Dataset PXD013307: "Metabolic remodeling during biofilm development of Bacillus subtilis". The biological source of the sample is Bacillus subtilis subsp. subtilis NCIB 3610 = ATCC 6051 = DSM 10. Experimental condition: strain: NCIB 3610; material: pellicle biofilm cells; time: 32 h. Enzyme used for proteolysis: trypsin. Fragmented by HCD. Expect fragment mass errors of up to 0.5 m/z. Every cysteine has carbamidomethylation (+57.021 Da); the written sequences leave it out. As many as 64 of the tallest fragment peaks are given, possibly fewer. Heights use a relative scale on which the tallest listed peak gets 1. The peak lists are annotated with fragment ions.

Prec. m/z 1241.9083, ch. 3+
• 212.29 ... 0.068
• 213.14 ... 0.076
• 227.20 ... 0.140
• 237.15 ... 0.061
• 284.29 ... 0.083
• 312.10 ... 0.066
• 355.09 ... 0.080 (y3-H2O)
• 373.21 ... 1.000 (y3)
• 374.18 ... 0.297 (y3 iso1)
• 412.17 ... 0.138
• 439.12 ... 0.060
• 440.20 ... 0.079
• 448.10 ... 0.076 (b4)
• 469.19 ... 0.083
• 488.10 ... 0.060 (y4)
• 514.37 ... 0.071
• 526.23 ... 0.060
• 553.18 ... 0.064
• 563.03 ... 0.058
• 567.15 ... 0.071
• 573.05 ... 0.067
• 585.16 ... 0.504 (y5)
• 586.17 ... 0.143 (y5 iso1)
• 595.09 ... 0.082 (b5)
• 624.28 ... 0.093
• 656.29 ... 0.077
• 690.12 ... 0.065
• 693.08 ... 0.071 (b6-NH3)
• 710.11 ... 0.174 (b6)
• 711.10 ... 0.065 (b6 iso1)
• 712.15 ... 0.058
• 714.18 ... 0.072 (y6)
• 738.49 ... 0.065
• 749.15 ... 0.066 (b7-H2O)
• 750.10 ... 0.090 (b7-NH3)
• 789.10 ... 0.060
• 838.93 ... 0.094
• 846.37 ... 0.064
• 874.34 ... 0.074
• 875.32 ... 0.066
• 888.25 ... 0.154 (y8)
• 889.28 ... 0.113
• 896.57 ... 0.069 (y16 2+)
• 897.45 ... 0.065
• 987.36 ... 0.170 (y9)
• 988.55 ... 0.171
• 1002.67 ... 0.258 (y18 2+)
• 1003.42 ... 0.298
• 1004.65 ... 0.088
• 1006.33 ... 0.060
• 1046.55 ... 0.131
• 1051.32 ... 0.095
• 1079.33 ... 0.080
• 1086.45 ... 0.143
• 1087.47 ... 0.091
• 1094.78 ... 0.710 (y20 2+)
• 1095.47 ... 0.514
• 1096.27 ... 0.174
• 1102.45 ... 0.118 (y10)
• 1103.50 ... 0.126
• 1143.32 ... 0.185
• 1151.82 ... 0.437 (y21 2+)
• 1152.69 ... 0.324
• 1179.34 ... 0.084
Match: FGENM[Oxidation]DGPWQMINPSPDVQLHVIDVSSEPDPEK, probability 0.90
Modified residues: oxidation on M5; Chemical formula: C162H243N41O56S2; Mass error: +4.3 ppm; Backbone bonds with an ion: 14 of 32; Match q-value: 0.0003; Protein match: Dimodular nonribosomal peptide synthase (dhbF, P45745); Measured neutral mass: 3722.703 Da; Stretches of unproven order: F1-N4, G7-I12, P14-S15, P16-D17, V18-I23, P31-K33